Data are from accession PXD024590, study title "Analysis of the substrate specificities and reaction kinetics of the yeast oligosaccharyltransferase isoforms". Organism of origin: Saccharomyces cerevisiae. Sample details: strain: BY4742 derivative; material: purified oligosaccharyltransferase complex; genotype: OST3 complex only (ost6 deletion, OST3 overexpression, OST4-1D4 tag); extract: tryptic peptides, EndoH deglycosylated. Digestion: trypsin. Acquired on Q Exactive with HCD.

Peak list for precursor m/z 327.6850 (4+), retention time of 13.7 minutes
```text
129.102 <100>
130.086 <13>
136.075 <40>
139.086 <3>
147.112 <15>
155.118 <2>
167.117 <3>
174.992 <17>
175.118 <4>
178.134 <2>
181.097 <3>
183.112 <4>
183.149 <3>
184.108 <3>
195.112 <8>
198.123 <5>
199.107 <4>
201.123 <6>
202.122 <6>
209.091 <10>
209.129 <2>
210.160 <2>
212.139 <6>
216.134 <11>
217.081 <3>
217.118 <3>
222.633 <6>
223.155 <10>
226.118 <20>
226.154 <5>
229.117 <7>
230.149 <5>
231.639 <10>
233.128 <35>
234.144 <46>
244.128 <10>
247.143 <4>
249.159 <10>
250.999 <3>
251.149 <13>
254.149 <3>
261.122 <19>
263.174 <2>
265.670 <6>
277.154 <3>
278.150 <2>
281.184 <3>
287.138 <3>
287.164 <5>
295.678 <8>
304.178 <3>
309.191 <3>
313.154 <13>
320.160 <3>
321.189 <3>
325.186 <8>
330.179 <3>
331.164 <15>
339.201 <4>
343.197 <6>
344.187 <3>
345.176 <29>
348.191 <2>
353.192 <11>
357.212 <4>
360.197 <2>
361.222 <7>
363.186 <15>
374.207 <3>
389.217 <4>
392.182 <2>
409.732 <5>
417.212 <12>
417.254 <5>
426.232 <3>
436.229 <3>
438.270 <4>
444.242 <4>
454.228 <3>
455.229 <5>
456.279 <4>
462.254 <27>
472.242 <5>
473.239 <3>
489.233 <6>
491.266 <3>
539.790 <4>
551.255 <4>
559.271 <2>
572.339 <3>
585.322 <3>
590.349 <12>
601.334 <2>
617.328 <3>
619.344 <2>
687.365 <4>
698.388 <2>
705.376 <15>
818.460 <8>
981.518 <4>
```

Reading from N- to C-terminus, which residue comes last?
K (lysine).

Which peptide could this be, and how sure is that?
TKPYLDKVESK
P(correct): 99%

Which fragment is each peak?
y1-H2O at 129.10, y1-NH3 at 130.09, immonium Y at 136.08, y1 at 147.11, b2-H2O at 212.14, y2-H2O at 216.13, y2-NH3 at 217.12, b2 at 230.15, y2 at 234.14, y5-NH3(2+) at 287.16, y5(2+) at 295.68, b3-H2O at 309.19, internal-DKV at 343.20, y6-H2O(2+) at 344.19, y3-H2O at 345.18, y6(2+) at 353.19, internal-LDK at 357.21, y9(3+) at 360.20, y3 at 363.19, internal-PYL at 374.21, internal-KPY at 389.22, internal-YLD at 392.18, y7(2+) at 409.73, y4-H2O at 444.24, internal-LDKV at 456.28, y4 at 462.25, internal-DKVE at 472.24, b4-NH3 at 473.24, internal-PYLD at 489.23, y8(2+) at 491.27, y9(2+) at 539.79, y5-H2O at 572.34, y5 at 590.35, internal-PYLDK at 617.33, y6-H2O at 687.37, y6 at 705.38, y7 at 818.46, y8 at 981.52

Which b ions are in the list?
b2.